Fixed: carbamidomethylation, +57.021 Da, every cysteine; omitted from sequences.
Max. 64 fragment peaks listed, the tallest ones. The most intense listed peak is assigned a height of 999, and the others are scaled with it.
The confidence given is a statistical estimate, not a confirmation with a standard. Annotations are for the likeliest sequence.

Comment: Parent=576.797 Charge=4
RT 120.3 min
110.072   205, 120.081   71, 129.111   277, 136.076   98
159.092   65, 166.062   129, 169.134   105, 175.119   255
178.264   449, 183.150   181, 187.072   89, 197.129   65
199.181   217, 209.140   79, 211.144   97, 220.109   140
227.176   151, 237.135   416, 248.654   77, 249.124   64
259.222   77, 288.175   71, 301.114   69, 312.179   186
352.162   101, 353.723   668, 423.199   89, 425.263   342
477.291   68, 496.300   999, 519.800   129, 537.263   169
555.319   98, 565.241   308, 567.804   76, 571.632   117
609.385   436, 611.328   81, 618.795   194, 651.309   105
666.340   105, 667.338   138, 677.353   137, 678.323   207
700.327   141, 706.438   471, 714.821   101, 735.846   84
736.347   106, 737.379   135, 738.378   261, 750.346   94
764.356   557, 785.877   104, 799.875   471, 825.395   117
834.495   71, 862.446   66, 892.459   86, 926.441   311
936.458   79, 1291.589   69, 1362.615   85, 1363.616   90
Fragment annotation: y4 (496.300), y6²⁺ (353.723), b13²⁺ (764.356), b14²⁺ (799.875), y6 (706.438), y5 (609.385), b2 (237.135), y3 (425.263), y1 (175.119), imm H (110.072), b10²⁺ (618.795), y2 (312.179), int. PL-CO (183.150), b9²⁺ (537.263), b11²⁺ (700.327), b12²⁺ M+1 (736.347), b6 (651.309), b3 (352.162), imm Y (136.076), int. PL (211.144), int. DA (187.072), b4 (423.199), b12²⁺ (735.846), a2 (209.140), b8 (936.458), y4²⁺ (248.654), y8 (834.495), imm W (159.092)
Peptide: VHDAVEVWHYYAGAPLALHR (prob. 99%)
Monoisotopic mass: 2303.1600 Da
Share of listed intensity explained: 58%
Cleavages seen: 16 of 19
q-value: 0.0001
Measured neutral mass: 2303.159 Da
Residues the ladder does not order: V1-H2, V5-E6, V7-W8

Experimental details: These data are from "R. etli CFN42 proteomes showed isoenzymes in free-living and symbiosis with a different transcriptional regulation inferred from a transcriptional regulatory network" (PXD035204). Derived from Rhizobium etli CFN 42. The sample: strain: CFN42; material: free-living cells; setting: free-living culture; time: 6 h growth; medium: minimal medium with ammonium chloride and succinate. The sample was digested using trypsin. Instrument: LTQ (fragmentation by HCD).